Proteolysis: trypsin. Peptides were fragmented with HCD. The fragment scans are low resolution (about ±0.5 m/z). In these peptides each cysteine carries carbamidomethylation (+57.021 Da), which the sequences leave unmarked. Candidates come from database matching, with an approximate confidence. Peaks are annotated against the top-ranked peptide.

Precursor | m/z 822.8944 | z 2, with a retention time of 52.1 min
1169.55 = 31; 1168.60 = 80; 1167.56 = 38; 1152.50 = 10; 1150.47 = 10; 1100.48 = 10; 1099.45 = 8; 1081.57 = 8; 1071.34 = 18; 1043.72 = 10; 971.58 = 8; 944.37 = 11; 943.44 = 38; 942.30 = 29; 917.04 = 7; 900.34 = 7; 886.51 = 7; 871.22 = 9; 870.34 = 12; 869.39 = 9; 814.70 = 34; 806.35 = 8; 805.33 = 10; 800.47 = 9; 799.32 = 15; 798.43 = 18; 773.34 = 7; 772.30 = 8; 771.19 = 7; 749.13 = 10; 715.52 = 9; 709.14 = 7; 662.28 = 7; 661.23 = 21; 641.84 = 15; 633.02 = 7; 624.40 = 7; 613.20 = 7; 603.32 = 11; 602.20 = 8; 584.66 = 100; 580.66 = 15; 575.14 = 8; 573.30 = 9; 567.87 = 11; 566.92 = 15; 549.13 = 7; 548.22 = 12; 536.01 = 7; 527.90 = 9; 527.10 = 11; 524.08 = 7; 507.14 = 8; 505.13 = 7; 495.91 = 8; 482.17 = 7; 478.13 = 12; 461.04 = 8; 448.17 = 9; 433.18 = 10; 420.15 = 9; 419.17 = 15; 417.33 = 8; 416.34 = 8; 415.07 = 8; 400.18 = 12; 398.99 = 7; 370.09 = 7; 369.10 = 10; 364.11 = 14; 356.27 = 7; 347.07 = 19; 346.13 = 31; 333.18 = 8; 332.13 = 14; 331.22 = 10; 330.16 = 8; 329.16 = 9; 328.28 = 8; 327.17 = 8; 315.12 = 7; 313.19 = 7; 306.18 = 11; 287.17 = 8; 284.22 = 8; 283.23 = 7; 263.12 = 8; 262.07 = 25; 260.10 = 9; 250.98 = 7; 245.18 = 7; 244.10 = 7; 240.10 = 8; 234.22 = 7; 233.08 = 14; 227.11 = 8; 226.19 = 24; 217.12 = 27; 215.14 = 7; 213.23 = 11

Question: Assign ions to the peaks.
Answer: [(217.12, "b2"), (306.18, "y2"), (346.13, "b3-18"), (364.11, "b3"), (419.17, "y3"), (461.04, "b4-17"), (478.13, "b4"), (548.22, "y4"), (575.14, "b5"), (584.66, "y10^2"), (661.23, "y5"), (662.28, "y5 M+1"), (798.43, "y6"), (814.70, "prec-17^2"), (942.30, "y8"), (1150.47, "y10-17"), (1167.56, "y10")]

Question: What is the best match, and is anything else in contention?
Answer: DTFNPQGSHLEIMR [almost certain]

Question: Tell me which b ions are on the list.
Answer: b2, b3, b4 and b5.

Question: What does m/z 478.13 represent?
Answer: The identity of the m/z 478.13 peak is b4: the first 4 residues (DTFN), charge 1+.

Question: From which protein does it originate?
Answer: Uncharacterized protein YxbB (yxbB, P46326), residues 141 to 154.

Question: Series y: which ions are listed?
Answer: y2, y3, y4, y5, y6, y8 and y10.